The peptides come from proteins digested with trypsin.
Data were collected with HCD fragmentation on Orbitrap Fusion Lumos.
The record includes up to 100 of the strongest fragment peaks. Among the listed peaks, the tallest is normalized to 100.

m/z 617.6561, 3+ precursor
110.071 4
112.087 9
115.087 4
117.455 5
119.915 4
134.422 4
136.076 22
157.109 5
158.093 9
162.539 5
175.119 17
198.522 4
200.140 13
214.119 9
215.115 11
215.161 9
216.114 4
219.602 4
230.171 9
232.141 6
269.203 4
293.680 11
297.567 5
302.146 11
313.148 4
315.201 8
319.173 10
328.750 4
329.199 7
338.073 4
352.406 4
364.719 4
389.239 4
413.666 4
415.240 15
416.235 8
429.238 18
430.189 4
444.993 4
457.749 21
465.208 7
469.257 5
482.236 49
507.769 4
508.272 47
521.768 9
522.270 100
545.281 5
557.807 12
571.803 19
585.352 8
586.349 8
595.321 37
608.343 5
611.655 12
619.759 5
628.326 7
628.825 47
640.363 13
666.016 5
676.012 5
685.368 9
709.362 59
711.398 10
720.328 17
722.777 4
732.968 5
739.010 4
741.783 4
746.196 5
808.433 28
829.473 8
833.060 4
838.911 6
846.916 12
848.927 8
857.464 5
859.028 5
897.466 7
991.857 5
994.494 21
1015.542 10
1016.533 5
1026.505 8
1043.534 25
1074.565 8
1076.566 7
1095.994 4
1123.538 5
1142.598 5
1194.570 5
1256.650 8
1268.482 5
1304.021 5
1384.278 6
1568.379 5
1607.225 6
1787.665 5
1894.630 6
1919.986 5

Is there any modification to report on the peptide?
Yes, a TMT 6/10/11-plex tag on the N-terminus.

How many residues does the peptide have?
Number of residues: 15.

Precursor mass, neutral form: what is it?
Result 1849.946 Da; calc: (m/z − 1.00728) × 3.

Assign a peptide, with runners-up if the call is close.
[+229.1629]-RAEAAEGEVNLYSGR, very strong

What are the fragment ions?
[(175.119, "y1"), (232.141, "y2"), (319.173, "y3"), (482.236, "y4"), (595.321, "y5"), (709.362, "y6"), (808.433, "y7"), (994.494, "y9"), (1123.538, "y10"), (1194.570, "y11"), (586.349, "b3"), (293.680, "b3++"), (329.199, "b4++"), (364.719, "b5++"), (857.464, "b6"), (429.238, "b6++"), (457.749, "b7++"), (1043.534, "b8"), (522.270, "b8++"), (1142.598, "b9"), (571.803, "b9++"), (1256.650, "b10"), (628.825, "b10++"), (685.368, "b11++"), (157.109, "y1-H2O"), (158.093, "y1-NH3"), (215.115, "y2-NH3"), (302.146, "y3-NH3"), (465.208, "y4-NH3"), (640.363, "b4-NH3"), (711.398, "b5-NH3"), (897.466, "b7-NH3"), (1026.505, "b8-NH3"), (829.473, "a6"), (1015.542, "a8"), (611.655, "precursor-H2O+++"), (214.119, "int(VN)"), (112.087, "immonium R-NH3"), (136.076, "immonium Y"), (230.171, "cleaved tag"), (1016.533, "a8 isotope")]